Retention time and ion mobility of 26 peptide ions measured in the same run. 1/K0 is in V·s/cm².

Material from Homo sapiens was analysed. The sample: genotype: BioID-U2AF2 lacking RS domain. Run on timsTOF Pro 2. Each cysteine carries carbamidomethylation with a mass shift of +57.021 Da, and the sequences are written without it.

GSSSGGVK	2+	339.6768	7.0	0.702
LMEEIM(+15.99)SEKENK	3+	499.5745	34.8	0.858
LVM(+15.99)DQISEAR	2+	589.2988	38.6	0.918
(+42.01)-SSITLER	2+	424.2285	40.0	0.814
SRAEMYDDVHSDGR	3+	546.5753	27.6	0.839
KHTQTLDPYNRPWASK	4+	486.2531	36.4	0.838
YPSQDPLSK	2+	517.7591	38.6	0.865
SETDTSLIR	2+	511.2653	40.2	0.871
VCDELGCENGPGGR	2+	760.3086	36.9	1.016
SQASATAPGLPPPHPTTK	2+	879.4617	38.7	1.153
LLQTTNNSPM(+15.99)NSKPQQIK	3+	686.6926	33.8	0.911
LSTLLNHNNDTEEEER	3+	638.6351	40.4	0.900
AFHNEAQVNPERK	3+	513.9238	31.0	0.843
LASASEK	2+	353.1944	7.9	0.727
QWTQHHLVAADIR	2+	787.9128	41.9	1.072
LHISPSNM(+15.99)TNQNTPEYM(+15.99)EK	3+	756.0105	40.4	0.925
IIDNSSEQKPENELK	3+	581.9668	35.0	0.908
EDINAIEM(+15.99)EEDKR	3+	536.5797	41.9	0.863
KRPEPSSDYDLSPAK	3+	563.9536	32.4	0.860
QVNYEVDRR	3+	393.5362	29.1	0.737
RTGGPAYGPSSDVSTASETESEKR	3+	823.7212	33.7	1.025
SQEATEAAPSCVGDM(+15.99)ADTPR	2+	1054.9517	42.0	1.184
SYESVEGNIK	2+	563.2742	38.5	0.909
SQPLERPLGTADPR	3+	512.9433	41.1	0.845
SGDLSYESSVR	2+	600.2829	39.4	0.916
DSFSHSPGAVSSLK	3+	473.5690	42.5	0.832